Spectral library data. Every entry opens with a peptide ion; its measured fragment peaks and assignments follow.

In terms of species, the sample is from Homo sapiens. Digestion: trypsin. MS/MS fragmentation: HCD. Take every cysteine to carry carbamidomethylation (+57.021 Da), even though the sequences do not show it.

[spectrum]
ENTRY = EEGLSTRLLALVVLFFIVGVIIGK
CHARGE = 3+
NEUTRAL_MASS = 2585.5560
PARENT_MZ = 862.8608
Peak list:
120.081;387 imm. F
129.103;389 y1-H2O
130.087;156 y1-NH3
147.113;239 y1
169.134;50
171.149;52
185.129;49 int(LA)
185.165;145 int(LV-CO)
186.123;208 y2-H2O
199.181;93
204.135;999 y2
213.160;198 int(LV)
233.165;140 int(LF-CO)
261.160;129 int(LF)
267.150;98 int(FF-CO)
270.182;267 int(IVG)
284.197;47 int(ALV)
295.144;99 int(FF)
317.219;570 y3
341.254;47
369.250;100 int(IVGV)
383.266;133 int(ALVV)
430.304;305 y4
479.296;49
529.372;246 y5
586.393;587 y6
629.402;55
642.390;54
685.464;340 y7
798.546;247 y8
945.612;296 y9
946.638;157
1052.573;54 b10-H2O
1070.592;226 b10
1092.674;204 y10
1093.694;119
1165.661;88 b11-H2O
1183.672;177 b11
1282.744;146 b12
1381.805;117 b13
How sure: secure